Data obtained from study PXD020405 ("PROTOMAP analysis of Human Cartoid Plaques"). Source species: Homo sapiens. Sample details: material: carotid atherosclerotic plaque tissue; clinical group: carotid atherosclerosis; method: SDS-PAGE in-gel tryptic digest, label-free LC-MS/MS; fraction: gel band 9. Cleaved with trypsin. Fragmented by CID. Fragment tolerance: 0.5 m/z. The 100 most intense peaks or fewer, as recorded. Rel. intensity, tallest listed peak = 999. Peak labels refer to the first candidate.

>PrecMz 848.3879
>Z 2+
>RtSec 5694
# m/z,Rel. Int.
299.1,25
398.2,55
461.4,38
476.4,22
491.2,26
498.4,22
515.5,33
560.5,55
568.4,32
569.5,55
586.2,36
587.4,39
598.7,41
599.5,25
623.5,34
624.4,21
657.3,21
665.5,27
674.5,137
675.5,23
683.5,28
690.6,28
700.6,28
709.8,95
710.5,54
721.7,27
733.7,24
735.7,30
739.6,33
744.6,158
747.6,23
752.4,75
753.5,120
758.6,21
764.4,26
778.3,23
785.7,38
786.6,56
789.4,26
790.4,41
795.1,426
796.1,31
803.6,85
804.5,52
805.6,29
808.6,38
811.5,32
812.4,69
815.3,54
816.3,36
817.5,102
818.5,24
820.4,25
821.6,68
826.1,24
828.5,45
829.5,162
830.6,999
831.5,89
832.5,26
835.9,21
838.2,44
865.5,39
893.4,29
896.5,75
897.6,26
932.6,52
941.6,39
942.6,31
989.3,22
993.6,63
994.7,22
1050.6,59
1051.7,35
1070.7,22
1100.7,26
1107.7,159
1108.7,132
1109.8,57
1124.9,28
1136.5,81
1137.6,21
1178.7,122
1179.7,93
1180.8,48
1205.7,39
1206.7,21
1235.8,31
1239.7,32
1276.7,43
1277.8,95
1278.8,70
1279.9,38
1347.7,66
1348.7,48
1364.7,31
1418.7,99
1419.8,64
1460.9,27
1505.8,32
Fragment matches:
674.5: b6
1418.7: b14
803.6: b7
1136.5: y12
1347.7: b13
1419.8: b14+i
560.5: b5
804.5: b7+i
932.6: b8
1348.7: b13+i
1276.7: b12
1205.7: b11
461.4: b4
1505.8: b15
1364.7: y14
893.4: y10
764.4: y9
675.5: b6+i
657.3: b6-17
1137.6: y12+i
1206.7: b11+i
Assignment: AFLEVNEEGSEAAASTA
How sure: very likely
Molecular formula: C71H110N18O30
Theoretical neutral mass: 1694.7635 Da
Precursor error: -1.3 ppm
Share of listed intensity explained: 17%
Bond coverage: 11 of 16
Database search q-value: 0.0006
Protein match: Antithrombin-III (SERPINC1, P01008)
Protein's organism: Homo sapiens
Residues whose order the peaks leave open: A1-L3, G9-E11, T16-A17